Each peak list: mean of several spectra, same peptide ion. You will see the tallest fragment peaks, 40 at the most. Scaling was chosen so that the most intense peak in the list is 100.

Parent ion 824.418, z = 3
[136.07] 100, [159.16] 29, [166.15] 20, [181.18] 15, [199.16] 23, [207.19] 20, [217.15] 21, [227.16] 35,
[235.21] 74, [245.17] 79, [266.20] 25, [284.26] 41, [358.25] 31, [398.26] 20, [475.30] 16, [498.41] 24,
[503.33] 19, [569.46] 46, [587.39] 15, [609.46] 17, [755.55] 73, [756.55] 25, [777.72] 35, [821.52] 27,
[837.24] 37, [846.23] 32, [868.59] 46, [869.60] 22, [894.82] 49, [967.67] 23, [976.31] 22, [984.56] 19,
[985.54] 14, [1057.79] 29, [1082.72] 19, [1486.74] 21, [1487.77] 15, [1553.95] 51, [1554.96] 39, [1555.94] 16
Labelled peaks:
136.07,immonium Y
159.16,immonium W
199.16,y3++
217.15,a2+
227.16,b2-H2O+
245.17,b2+
266.20,y2-H2O+
284.26,y2+
358.25,b3+
498.41,y4+
503.33,b4-H2O+
569.46,y5+
755.55,y6+
756.55,y6+ isotope
777.72,y13++
837.24,y14-H2O++
846.23,y14++
868.59,y7+
869.60,y7+ isotope
894.82,y15++
967.67,y8+
976.31,y16++
1057.79,y17++
1082.72,y9+
1486.74,b12-H2O+
1487.77,b12-H2O+ isotope
1553.95,y13+
1554.96,y13+ isotope
Likeliest peptide: EDLYYPHPFVQDVLWATLHK, probability 99%
Chemical formula: C119H167N27O31
Share of listed intensity explained: 79%
Bond coverage: 14 of 19
Order taken from the database: E1-D2, P8-Q11, H19-K20

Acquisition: The sample was obtained from Zea mays. Fragmentation = HCD. Fragment masses are of low resolution, good to about 0.5 m/z.